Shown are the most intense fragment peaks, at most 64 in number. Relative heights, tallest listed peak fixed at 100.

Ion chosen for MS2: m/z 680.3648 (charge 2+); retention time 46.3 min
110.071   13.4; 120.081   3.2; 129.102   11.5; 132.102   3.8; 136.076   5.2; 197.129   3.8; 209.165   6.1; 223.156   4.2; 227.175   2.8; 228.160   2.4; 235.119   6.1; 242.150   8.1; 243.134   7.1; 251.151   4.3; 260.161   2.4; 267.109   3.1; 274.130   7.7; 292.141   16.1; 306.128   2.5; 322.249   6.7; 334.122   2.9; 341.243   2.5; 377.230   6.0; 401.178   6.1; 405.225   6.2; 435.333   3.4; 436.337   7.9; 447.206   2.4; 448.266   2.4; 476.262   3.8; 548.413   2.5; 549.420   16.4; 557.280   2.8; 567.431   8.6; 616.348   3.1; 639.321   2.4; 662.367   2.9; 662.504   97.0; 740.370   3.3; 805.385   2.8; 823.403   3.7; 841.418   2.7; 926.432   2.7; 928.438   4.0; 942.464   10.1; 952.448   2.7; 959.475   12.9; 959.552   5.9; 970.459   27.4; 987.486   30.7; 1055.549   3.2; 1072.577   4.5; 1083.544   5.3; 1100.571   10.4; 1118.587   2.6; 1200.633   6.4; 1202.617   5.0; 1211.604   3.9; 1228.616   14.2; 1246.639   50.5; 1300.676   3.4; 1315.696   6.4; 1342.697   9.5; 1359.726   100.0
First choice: REDRVTTEIQL (99%)
Theoretical neutral mass: 1358.7154 Da
Intensity explained: 36%
Bond coverage: 5 of 10
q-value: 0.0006
From protein: LIM domain only protein 7 (LMO7, Q8WWI1)
Position in protein: 853-863
Taxon: Homo sapiens
Neutral mass: 1358.715 Da
Peak assignments:
110.071   13.4 none; 120.081   3.2 none; 129.102   11.5 none; 132.102   3.8 y1; 136.076   5.2 none; 197.129   3.8 none; 209.165   6.1 none; 223.156   4.2 none; 227.175   2.8 none; 228.160   2.4 none; 235.119   6.1 none; 242.150   8.1 y2-H2O; 243.134   7.1 y2-NH3; 251.151   4.3 none; 260.161   2.4 y2; 267.109   3.1 none; 274.130   7.7 none; 292.141   16.1 none; 306.128   2.5 none; 322.249   6.7 none; 334.122   2.9 none; 341.243   2.5 none; 377.230   6.0 none; 401.178   6.1 b3; 405.225   6.2 none; 435.333   3.4 none; 436.337   7.9 none; 447.206   2.4 none; 448.266   2.4 none; 476.262   3.8 none; 548.413   2.5 none; 549.420   16.4 none; 557.280   2.8 b4; 567.431   8.6 none; 616.348   3.1 none; 639.321   2.4 b5-NH3; 662.367   2.9 none; 662.504   97.0 none; 740.370   3.3 b6-NH3; 805.385   2.8 none; 823.403   3.7 none; 841.418   2.7 b7-NH3; 926.432   2.7 none; 928.438   4.0 none; 942.464   10.1 none; 952.448   2.7 none; 959.475   12.9 none; 959.552   5.9 y8; 970.459   27.4 b8-NH3; 987.486   30.7 b8; 1055.549   3.2 none; 1072.577   4.5 a9; 1083.544   5.3 b9-NH3; 1100.571   10.4 b9; 1118.587   2.6 none; 1200.633   6.4 none; 1202.617   5.0 none; 1211.604   3.9 b10-NH3; 1228.616   14.2 none; 1246.639   50.5 none; 1300.676   3.4 none; 1315.696   6.4 none; 1342.697   9.5 none; 1359.726   100.0 precursor

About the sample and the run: Source species: Homo sapiens. No enzymatic digestion preceded the measurement of these peptides. Measured on orbitrap.